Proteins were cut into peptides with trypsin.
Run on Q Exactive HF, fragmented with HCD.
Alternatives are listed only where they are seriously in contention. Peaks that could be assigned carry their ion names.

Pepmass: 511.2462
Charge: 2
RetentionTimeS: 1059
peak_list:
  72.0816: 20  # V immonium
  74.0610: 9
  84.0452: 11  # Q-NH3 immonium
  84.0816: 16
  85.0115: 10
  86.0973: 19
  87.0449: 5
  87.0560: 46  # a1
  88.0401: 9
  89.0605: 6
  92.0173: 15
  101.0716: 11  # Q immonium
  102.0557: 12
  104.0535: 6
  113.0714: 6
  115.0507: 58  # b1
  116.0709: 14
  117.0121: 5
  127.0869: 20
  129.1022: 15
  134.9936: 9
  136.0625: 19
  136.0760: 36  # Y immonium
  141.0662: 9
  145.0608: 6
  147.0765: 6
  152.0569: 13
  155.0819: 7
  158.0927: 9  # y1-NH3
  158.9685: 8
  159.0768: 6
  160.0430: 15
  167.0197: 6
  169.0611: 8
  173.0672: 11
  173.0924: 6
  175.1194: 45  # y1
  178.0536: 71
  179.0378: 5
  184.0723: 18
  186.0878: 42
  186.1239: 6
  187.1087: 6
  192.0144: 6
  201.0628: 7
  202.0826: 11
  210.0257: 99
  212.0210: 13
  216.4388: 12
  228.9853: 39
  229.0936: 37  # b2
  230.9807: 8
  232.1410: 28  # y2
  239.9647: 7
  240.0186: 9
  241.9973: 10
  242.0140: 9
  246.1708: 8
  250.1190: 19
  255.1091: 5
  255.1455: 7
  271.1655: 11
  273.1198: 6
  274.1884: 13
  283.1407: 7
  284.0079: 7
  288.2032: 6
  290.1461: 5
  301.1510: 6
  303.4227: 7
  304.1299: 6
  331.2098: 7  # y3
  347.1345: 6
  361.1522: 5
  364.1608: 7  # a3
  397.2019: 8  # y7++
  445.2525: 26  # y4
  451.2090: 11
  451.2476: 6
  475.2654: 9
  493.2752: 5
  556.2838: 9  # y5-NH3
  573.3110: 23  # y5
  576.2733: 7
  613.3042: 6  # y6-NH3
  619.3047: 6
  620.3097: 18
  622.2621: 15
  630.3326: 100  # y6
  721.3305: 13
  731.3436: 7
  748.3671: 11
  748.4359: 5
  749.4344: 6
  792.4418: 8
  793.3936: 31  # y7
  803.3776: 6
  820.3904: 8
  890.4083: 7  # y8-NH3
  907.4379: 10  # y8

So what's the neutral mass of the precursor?
The m/z less the proton mass (1.00728), all multiplied by 2, is 1020.478 Da.

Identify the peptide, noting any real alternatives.
(+43.01)-ANYGQNVGR
Confidence: 0.90
Also possible: none

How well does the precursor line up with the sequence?
By calculation the m/z is 511.2441, which means an error of +4.1 ppm.

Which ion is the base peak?
Identity of m/z 630.3326: y6 - the last 6 residues (GQNVGR), charge 1+.

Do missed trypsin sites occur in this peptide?
No.